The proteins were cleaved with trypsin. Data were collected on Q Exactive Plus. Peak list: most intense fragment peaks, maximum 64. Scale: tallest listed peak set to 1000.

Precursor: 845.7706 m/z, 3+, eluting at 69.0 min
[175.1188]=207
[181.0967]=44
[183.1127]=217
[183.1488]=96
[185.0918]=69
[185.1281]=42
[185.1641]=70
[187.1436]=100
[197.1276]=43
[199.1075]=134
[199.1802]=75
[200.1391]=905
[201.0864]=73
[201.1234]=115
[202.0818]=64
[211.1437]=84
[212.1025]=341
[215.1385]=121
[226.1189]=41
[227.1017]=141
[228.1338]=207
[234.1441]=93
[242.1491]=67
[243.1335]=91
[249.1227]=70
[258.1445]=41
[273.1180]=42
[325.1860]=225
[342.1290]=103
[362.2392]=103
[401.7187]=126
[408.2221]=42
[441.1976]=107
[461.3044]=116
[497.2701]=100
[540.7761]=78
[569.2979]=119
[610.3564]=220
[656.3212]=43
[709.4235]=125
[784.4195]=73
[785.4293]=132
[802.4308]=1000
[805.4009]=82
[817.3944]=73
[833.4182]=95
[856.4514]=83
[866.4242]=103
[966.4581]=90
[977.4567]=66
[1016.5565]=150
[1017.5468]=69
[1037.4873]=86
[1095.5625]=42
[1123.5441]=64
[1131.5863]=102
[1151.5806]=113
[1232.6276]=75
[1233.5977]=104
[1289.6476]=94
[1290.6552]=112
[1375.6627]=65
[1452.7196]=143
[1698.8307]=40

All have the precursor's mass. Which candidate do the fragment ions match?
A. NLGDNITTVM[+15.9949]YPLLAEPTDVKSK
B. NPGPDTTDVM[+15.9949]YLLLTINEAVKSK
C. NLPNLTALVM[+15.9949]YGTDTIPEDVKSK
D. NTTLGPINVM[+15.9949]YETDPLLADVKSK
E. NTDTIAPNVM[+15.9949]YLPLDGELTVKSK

NLPNLTALVM[+15.9949]YGTDTIPEDVKSK, option C.

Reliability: 99%
Peak annotations:
- internal LP-CO, 183.15
- internal AL, 185.13
- internal LT-CO, 187.14
- internal LT-H2O, 197.13
- internal PE-CO, 199.11
- a2, 200.14
- internal LP, 211.14
- internal PN, 212.10
- internal LT, 215.14
- internal PE, 227.10
- b2, 228.13
- y2, 234.14
- b3, 325.19
- internal PED, 342.13
- y3, 362.24
- y7 2+, 401.72
- internal PEDV, 441.20
- y4, 461.30
- internal PNLTA, 497.27
- internal PNLTAL, 610.36
- internal PEDVKS, 656.32
- y7-H2O, 784.42
- y7, 802.43
- y9, 1016.56
- y10, 1131.59
- b21 2+, 1151.58
- y11, 1232.63
- y12, 1289.65
- y12 isotope, 1290.66
- y13, 1452.72
- y15, 1698.83